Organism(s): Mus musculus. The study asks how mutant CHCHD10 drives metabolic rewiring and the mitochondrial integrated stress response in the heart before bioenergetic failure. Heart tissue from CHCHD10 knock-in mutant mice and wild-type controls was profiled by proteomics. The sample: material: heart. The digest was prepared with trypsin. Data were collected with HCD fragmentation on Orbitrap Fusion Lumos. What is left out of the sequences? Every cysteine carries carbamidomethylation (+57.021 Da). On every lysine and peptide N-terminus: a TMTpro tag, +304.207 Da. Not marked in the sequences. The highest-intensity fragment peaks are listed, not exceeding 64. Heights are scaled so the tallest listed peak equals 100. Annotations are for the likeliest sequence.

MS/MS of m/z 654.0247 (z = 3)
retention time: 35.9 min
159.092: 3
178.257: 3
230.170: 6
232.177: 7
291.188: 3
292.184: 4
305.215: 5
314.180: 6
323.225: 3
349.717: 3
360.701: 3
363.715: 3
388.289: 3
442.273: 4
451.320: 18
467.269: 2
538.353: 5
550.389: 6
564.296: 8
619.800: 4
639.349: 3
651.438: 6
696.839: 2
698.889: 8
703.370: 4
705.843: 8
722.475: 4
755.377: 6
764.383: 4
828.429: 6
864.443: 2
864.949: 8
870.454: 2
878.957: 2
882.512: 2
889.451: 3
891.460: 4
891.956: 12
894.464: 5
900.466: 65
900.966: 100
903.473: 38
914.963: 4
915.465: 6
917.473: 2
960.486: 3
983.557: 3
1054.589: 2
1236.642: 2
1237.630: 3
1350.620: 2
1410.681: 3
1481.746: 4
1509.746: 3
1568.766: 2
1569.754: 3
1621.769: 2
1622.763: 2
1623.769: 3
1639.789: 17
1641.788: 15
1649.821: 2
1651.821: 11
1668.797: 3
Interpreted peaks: 451.320 y1 +K, 550.389 y2 +V, 651.438 y3 +T, 722.475 y4 +A, 882.512 y5 +C, 983.557 y6 +T, 1054.589 y7 +A, 698.889 y9 2+ +RW, 564.296 b3 +GSD, 360.701 b4 2+ +R, 619.800 b8 2+, 1410.681 b10 +AT, 705.843 b10 2+, 1509.746 b11 +V, 755.377 b11 2+, 703.370 b4-NH3, 889.451 b5-NH3, 960.486 b6-NH3, 696.839 b10-H2O 2+, 1481.746 a11, 159.092 imm. W, 305.215 cleaved tag
Peptide: GSDRWATCATVK, 99%
Modifications: only the fixed ones
Molecular formula: C72[13C]14H140N20[15N]4O25S
Monoisotopic mass: 1959.0493 Da
Error: +1.5 ppm
From protein: Titin (Ttn, A2ASS6)
Protein positions: 23880-23891
Protein's organism: Mus musculus
Measured neutral mass: 1959.052 Da
Residues the ladder does not order: G1-D3